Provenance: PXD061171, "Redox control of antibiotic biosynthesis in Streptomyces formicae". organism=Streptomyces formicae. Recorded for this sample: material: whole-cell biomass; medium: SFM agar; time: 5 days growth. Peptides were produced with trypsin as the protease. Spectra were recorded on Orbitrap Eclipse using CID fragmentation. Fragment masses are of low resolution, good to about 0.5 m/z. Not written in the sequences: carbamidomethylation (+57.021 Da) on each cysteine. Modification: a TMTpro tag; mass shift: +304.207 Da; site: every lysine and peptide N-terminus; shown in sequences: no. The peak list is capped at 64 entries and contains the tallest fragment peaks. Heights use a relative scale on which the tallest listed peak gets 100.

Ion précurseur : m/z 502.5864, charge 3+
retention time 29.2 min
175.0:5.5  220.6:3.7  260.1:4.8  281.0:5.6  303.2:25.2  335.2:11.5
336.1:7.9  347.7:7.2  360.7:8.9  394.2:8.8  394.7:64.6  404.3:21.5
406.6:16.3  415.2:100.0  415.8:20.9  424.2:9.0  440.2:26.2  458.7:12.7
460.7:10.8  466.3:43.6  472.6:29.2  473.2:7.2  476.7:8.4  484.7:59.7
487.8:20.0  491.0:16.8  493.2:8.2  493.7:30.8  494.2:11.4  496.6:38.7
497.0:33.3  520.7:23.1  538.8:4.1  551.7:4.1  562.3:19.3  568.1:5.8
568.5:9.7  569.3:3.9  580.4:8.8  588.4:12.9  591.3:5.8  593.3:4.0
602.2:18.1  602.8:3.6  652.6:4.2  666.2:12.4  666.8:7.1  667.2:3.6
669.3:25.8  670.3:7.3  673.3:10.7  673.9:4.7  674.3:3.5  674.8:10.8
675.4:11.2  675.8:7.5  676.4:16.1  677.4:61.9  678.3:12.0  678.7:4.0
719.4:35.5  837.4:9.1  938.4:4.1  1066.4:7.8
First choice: VTGN(+0.98)CTQHQR 99%
PTMs: deamidation on N4
Formula: C54[13C]7H101N19[15N]2O21S
Explained intensity: 43%
Protein's organism: Streptomyces formicae
Explained peaks:
175.0 y1
220.6 y3 2+
303.2 y2
335.2 y5 2+
404.3 b1
415.2 y6 2+
440.2 y3
460.7 b6-H2O 2+
472.6 y7 2+
496.6 precursor-H2O 3+
551.7 y9 2+
562.3 b3
593.3 b8-H2O 2+
602.2 b8 2+
666.2 b9 2+
669.3 y5
670.3 y5 isotope
677.4 b4
678.3 b4 isotope
837.4 b5
938.4 b6
1066.4 b7